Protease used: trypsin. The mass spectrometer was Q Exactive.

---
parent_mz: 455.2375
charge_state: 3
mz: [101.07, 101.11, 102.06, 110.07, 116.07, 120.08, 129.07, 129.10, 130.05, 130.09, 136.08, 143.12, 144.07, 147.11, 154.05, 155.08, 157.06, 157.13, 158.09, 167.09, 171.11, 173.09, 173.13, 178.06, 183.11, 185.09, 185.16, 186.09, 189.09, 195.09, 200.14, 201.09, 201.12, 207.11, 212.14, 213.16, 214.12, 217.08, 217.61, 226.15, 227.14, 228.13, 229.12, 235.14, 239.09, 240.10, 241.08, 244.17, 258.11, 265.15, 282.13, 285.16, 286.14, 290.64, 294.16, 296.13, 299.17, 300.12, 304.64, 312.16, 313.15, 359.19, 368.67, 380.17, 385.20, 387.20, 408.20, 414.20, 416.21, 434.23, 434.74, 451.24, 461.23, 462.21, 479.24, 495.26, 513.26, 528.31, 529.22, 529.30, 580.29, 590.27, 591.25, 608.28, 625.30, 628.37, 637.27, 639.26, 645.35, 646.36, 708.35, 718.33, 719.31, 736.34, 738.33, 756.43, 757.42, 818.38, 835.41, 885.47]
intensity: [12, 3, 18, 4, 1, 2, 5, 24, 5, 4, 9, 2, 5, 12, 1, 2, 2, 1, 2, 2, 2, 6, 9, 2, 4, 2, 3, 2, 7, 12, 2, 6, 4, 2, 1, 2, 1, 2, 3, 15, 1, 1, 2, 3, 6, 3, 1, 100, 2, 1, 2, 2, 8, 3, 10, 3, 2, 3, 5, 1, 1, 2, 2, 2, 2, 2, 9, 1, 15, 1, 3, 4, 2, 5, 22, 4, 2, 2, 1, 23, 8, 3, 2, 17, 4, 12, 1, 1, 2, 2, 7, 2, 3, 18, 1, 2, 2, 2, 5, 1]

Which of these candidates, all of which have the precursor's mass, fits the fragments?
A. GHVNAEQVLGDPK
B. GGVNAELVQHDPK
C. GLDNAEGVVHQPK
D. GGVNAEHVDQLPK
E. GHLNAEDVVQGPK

A fits best. Ion matches (b and y): 18 for A, 4 for B, 4 for C, 3 for D and 4 for E.

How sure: very strong
Peak assignments: 147.11 is y1, 244.17 is y2, 359.19 is y3, 416.21 is y4, 529.30 is y5, 265.15 is y5²⁺, 628.37 is y6, 756.43 is y7, 885.47 is y8, 195.09 is b2, 294.16 is b3, 408.20 is b4, 479.24 is b5, 608.28 is b6, 304.64 is b6²⁺, 736.34 is b7, 368.67 is b7²⁺, 835.41 is b8, 129.10 is y1-H2O, 130.09 is y1-NH3, 226.15 is y2-H2O, 227.14 is y2-NH3, 461.23 is b5-H2O, 462.21 is b5-NH3, 590.27 is b6-H2O, 591.25 is b6-NH3, 296.13 is b6-NH3²⁺, 718.33 is b7-H2O, 719.31 is b7-NH3, 818.38 is b8-NH3, 167.09 is a2, 451.24 is a5, 143.12 is int. LG-CO, 158.09 is int. NA-CO, 171.11 is int. LG, 173.09 is int. AE-CO, 185.16 is int. VL-CO, 186.09 is int. NA, 200.14 is int. QV-CO, 201.09 is int. AE, 213.16 is int. VL, 214.12 is int. VN, 228.13 is int. QV, 240.10 is int. EQ-H2O, 258.11 is int. EQ, 285.16 is int. VNA, 286.14 is int. LGD, 101.07 is immonium Q, 101.11 is immonium K, 102.06 is immonium E, 110.07 is immonium H